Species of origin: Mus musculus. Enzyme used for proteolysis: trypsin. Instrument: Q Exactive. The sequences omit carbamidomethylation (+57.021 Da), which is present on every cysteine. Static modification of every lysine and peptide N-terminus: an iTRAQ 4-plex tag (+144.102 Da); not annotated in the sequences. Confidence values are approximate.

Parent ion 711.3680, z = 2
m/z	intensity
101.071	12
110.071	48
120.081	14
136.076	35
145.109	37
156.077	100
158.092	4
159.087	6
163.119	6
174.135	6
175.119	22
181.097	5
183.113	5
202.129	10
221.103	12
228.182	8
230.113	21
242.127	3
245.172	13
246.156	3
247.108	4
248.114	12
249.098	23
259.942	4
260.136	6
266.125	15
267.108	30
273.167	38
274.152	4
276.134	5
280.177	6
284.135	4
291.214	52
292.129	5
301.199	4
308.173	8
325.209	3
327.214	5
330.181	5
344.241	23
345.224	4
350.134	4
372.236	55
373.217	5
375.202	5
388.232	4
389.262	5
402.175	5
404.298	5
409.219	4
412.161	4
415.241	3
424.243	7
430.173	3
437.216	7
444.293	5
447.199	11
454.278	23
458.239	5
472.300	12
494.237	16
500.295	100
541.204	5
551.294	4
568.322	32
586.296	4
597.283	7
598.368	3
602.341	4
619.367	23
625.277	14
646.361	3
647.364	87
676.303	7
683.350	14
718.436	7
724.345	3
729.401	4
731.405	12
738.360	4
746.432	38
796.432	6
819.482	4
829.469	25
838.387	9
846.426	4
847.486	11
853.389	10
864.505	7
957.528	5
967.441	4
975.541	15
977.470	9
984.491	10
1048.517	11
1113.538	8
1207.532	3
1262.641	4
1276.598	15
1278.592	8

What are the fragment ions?
156.077: y1, 284.135: y2, 447.199: y3, 676.303: y5, 202.129: b1, 273.167: b2, 372.236: b3, 500.295: b4, 647.364: b5, 746.432: b6, 847.486: b7, 975.541: b8, 266.125: y2-H2O, 267.108: y2-NH3, 430.173: y3-NH3, 729.401: b6-NH3, 829.469: b7-H2O, 957.528: b8-H2O, 174.135: a1, 245.172: a2, 344.241: a3, 472.300: a4, 619.367: a5, 718.436: a6, 819.482: a7, 230.113: internal TQ, 276.134: internal QF, 292.129: internal QY, 375.202: internal VQF, 101.071: Q immonium, 110.071: H immonium, 120.081: F immonium, 136.076: Y immonium, 145.109: cleaved tag

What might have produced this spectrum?
GAVQFVTQYQH
How sure: almost certain

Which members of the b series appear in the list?
b1, b2, b3, b4, b5, b6, b7 and b8.

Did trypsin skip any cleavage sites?
No missed sites.

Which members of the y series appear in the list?
y1, y2, y3 and y5.

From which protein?
Protein transport protein Sec23A (Sec23a, Q01405), residues 477 to 487.